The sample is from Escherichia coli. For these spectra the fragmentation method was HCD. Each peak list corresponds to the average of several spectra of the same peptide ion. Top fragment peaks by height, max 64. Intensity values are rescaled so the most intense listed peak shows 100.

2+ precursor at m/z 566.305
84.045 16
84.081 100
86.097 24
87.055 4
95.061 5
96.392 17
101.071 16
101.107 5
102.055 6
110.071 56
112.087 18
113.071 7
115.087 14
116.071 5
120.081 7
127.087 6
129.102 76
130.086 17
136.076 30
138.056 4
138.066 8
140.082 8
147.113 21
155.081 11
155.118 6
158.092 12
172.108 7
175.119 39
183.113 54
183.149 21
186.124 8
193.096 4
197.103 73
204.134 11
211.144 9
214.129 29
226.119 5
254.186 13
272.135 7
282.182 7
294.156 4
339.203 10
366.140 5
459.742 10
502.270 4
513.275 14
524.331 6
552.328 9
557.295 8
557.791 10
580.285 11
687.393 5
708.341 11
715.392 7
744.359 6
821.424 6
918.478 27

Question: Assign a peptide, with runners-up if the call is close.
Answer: GRPLQYQNR
Estimated confidence: 99%

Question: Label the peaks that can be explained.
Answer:
b_2-17	197.10
y_1	175.12
imm Y	136.08
b_2	214.13
y_7	918.48
imm L/I	86.10
imm R-17	112.09
imm Q-17	84.05
imm Q	101.07
y_1-17	158.09
y_4	580.29
y_5	708.34
prec-17^2	557.79
internal-PLQ	339.20
y_7^2	459.74
b_5	552.33
prec-18^2	557.30
b_6	715.39
y_2-17	272.14
internal-PLQYQN	744.36
y_6	821.42
a_5	524.33
a_6	687.39
internal-PLQY	502.27
imm N	87.06
b_3-17	294.16

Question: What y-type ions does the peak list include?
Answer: y1, y4, y5, y6 and y7.

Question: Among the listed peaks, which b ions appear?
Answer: b2, b5 and b6.